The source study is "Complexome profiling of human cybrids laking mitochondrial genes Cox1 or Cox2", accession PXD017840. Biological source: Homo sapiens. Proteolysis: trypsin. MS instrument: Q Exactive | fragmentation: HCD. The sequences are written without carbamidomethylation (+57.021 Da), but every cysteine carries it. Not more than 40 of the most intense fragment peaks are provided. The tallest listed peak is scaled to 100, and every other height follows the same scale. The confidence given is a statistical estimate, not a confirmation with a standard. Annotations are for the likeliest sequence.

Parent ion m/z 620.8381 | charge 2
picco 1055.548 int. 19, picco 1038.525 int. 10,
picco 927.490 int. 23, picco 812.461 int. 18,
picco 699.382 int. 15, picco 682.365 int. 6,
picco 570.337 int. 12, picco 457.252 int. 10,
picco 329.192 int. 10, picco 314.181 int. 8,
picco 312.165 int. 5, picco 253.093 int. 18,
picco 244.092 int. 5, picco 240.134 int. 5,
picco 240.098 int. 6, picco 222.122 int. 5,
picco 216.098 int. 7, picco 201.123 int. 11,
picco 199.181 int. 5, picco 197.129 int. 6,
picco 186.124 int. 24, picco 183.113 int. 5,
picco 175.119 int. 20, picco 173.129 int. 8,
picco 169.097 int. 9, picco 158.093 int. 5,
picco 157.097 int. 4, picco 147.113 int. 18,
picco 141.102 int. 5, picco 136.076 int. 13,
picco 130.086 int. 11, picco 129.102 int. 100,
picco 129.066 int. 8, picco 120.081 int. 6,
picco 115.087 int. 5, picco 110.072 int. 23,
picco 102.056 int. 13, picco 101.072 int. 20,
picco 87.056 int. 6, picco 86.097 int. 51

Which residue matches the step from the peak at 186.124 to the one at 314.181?
Gap of 128.057 observed, consistent with residue mass 128.059 for glutamine (Q).

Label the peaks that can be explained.
* 86.097 = immonium L/I
* 186.124 = b_2
* 927.490 = y_8
* 101.072 = immonium Q
* 175.119 = y_1
* 1055.548 = y_9
* 812.461 = y_7
* 699.382 = y_6
* 102.056 = immonium E
* 570.337 = y_5
* 329.192 = y_3
* 457.252 = y_4
* 1038.525 = y_9-NH3
* 169.097 = b_2-NH3
* 314.181 = b_3
* 216.098 = int QD-CO
* 312.165 = y_3-NH3
* 244.092 = int QD
* 158.093 = y_1-NH3

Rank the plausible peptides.
GKQDLEIQGPR, 99%